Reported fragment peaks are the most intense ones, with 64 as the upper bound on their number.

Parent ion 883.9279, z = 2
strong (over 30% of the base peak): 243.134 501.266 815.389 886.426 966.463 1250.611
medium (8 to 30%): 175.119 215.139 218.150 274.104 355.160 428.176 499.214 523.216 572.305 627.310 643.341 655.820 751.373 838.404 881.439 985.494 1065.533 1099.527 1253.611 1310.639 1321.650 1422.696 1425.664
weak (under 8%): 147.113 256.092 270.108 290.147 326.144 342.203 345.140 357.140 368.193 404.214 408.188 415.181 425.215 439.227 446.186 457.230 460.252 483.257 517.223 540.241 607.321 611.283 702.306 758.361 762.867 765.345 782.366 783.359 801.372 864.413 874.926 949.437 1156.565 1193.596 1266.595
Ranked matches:
1. LEVDGPGNVAGDAAPGEAK (confident)
Modified residues: none
Calculated mass: 1765.8483 Da
Matched intensity: 62%
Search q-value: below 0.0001
From protein: Dihydrolipoamide acetyltransferase component of pyruvate dehydrogenase complex (Pden_4759, A1BBC6)
Protein's organism: Paracoccus denitrificans
Observed mass: 1765.841 Da
Fragment ions:
ion	m/z
y1	147.113
a2	215.139
y2	218.150
b2	243.134
internal-DGP	270.108
internal-GPGN	326.144
b3	342.203
internal-DAAP	355.160
internal-PGNV	368.193
y4	404.214
internal-PGNVA	439.227
b4	457.230
y5-18	483.257
y5	501.266
y6	572.305
y14(2+)	627.310
y7	643.341
y15(2+)	655.820
y8	758.361
y17(2+)	762.867
b8-17	765.345
b8	782.366
y9	815.389
b9-17	864.413
p-18(2+)	874.926
b9	881.439
y10	886.426
y11	985.494
y13	1156.565
y14	1253.611
b14	1266.595
y15	1310.639
y16	1425.664

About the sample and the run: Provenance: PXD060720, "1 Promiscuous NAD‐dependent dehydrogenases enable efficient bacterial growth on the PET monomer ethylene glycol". The sample material stems from Paracoccus denitrificans SD1. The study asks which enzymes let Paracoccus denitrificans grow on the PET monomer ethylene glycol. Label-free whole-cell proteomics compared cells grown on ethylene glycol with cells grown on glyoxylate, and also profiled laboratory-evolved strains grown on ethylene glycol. The digestion used trypsin. MS2 spectra: HCD, acquired on Orbitrap Exploris 480.